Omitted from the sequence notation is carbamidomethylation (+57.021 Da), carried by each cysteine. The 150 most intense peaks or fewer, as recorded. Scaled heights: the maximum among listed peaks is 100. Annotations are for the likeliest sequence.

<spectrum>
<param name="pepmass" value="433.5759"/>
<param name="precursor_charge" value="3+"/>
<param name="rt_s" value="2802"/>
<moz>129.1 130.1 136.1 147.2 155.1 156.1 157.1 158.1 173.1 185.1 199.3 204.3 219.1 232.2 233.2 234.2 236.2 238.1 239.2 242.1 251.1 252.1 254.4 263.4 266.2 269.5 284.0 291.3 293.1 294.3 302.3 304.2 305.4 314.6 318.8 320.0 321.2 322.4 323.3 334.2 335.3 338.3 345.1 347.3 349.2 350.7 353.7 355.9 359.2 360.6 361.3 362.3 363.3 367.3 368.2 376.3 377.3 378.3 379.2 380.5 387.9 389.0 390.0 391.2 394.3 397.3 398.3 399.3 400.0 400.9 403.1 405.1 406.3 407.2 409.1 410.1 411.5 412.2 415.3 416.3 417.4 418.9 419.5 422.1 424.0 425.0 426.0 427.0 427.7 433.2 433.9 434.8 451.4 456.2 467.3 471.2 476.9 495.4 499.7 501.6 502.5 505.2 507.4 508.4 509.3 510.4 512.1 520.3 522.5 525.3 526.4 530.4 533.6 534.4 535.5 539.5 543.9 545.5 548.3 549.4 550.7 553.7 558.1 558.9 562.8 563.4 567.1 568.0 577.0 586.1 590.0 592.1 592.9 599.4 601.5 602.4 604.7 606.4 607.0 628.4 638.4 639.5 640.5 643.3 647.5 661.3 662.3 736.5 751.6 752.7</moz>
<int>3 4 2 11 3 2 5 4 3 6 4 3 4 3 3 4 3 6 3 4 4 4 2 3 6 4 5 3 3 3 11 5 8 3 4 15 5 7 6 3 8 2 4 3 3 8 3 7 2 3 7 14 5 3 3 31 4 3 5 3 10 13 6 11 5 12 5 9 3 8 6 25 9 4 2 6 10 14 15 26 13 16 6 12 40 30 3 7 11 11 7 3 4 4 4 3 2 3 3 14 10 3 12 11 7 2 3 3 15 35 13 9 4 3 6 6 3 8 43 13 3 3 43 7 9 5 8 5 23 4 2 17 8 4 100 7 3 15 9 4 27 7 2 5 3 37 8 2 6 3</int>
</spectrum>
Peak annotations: 136.1 is immonium Y, 147.2 is y1, 185.1 is b2, 320.0 is y5²⁺, 376.3 is y6²⁺, 387.9 is b7²⁺, 391.2 is a4, 397.3 is y3, 427.7 is p-H2O³⁺, 522.5 is y8²⁺, 525.3 is y4, 526.4 is y4 isotope, 548.3 is b5, 549.4 is b5 isotope, 558.1 is y9²⁺, 577.0 is b10²⁺, 601.5 is y10²⁺, 638.4 is y5, 639.5 is y5 isotope, 661.3 is b6, 662.3 is b6 isotope, 751.6 is y6, 752.7 is y6 isotope
Call: PSAYELIQLHK
How sure: 0.99
Close rivals: none close
Mods: none
Calculated mass: 1297.7030 Da
Mass error: +2.2 ppm
Bond coverage: 8 of 10
Source protein: Uncharacterized protein (Tb03.27F10.650, Q57WW5)
Position in protein: 28-38
Protein's organism: Trypanosoma brucei
Precursor neutral mass: 1297.706 Da

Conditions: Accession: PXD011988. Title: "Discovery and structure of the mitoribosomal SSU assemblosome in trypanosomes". Organism: Trypanosoma brucei brucei TREU927. Reduction (TCEP), alkylation (iodoacetamide), Lys-C and trypsin digestion, Sep-Pak tC18 cleanup; LC-MS/MS on LTQ Orbitrap Elite, 120,000 resolution MS1, ion trap fragmentation. Experimental condition: strain: TREU927; material: affinity-purified mitoribosomal small subunit assembly intermediate. For digestion, trypsin was used. Measurements were performed with LTQ Orbitrap Elite as the instrument. The fragment scans are low resolution (about ±0.5 m/z).